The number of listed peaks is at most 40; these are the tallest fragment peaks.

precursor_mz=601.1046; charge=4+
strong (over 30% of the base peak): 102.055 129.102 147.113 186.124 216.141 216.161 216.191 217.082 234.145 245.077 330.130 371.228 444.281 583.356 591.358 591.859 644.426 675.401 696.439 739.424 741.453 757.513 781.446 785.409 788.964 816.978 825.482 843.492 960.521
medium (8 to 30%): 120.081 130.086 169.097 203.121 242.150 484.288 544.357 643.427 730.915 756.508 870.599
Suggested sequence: ERVVVLEVQQRPQVPSIPISK [99%]
Modifications: none
Elemental formula: C107H185N31O31
Calculated mass: 2400.3853 Da
Precursor error: +1.7 ppm
Backbone bonds with an ion: 11 of 20
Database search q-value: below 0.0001
Organism: Mus musculus
Residues the ladder does not order: E1-V4, Q10-Q13, P15-I17, P18-I19
Assignments:
y1	147.11
y2	234.15
y4	444.28
y7	741.45
y7^2	371.23
y12^2	675.40
y13^2	739.42
y14^2	788.96
b4	484.29
b5	583.36
b6	696.44
b7	825.48
b13^2	781.45
y1-H2O	129.10
y1-NH3	130.09
y13-NH3^2	730.92
a1	102.06

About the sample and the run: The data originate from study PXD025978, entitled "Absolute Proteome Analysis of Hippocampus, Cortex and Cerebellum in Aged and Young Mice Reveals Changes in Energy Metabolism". Origin (species): Mus musculus. The sample: strain: C57BL/10J; extract: SDS lysate, MED FASP LysC and trypsin digest. Protein cleavage by trypsin. Instrument: Q Exactive HF (fragmentation by HCD).